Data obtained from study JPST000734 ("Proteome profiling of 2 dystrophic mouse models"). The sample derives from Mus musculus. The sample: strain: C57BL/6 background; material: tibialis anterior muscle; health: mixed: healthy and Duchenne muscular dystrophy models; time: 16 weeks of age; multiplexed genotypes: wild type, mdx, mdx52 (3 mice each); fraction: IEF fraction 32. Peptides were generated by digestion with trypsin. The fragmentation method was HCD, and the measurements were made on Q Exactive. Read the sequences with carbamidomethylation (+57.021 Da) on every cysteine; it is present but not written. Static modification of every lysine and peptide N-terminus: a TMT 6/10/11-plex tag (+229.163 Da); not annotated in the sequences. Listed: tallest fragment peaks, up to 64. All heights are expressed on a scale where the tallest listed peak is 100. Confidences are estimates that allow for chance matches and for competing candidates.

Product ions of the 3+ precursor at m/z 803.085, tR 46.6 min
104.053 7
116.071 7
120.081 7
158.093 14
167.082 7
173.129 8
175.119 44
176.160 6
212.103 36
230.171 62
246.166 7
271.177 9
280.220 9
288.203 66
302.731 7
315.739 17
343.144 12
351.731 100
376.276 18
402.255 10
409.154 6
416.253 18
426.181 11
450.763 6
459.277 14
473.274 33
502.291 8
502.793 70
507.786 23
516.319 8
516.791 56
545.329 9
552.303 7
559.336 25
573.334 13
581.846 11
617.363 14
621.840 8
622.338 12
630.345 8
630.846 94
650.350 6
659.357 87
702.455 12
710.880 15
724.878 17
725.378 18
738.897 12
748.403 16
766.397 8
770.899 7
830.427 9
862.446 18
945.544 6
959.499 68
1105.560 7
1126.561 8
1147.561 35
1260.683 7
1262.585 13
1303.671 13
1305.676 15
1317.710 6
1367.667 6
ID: KDENSIN(+0.98)GMPNMTVELR
Match probability: 0.99
Monoisotopic mass: 2406.2289 Da
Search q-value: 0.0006
Observed mass: 2406.233 Da
Peaks accounted for: 104.05 imm. M, 158.09 y1-NH3, 175.12 y1, 212.10 PN internal, 230.17 cleaved tag, 271.18 y2-NH3, 288.20 y2, 343.14 MPN internal, 351.73 b2++, 416.25 b3++, 473.27 b4++, 507.79 b5-H2O++, 516.32 y4, 516.79 b5++, 573.33 b6++, 617.36 y5, 621.84 b7-H2O++, 622.34 b7-NH3++, 630.85 b7++, 650.35 b8-H2O++, 659.36 b8++, 702.46 b2, 724.88 b9++, 725.38 b9++ M+1, 748.40 y6, 830.43 b11++, 862.45 y7, 945.54 b4, 959.50 y8, 1147.56 y10, 1260.68 b7, 1262.59 y11, 1317.71 b8